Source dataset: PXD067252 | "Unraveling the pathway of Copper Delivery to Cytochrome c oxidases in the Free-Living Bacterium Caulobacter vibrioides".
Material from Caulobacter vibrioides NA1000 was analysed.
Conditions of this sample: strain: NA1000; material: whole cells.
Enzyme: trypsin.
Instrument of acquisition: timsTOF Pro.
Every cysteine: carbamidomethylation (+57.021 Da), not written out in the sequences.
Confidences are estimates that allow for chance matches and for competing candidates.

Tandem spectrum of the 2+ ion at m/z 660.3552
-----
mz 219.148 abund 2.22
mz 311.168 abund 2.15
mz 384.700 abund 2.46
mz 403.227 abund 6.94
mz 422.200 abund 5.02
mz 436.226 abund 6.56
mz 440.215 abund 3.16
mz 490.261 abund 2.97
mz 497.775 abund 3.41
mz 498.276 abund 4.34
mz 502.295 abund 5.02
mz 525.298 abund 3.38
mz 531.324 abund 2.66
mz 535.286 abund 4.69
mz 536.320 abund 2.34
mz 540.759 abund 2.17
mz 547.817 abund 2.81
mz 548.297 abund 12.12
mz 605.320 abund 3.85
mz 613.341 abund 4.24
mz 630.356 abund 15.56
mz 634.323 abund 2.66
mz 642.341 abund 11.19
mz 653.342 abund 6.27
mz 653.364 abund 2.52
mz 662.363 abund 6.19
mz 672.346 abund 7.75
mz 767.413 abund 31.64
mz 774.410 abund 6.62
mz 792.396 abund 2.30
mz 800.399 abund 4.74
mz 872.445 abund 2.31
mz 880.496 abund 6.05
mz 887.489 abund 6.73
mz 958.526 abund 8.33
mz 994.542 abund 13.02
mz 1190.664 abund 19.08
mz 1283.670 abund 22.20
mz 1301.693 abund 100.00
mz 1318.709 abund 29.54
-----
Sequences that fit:
#1 EPVNIHQVLDR 0.99
PTMs: none | Theoretical neutral mass: 1318.6993 Da | Mass error: -2.7 ppm | Backbone bonds with an ion: 7 of 10 | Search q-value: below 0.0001 | Source protein: histidine kinase (CCNA_01814, A0A0H3C7H1) | Protein positions: 203-213 | Residues the ladder does not order: P2-V3, L9-R11
Interpreted peaks: 403.227: y3 +LDR; 502.295: y4 +V; 630.356: y5 +Q; 767.413: y6 +H; 880.496: y7 +I; 994.542: y8 +N; 497.775: y8++; 1190.664: y10 +PV; 440.215: b4; 422.200: b4-H2O; 535.286: b5-H2O; 672.346: b6-H2O; 800.399: b7-H2O; 311.168: int(PVN)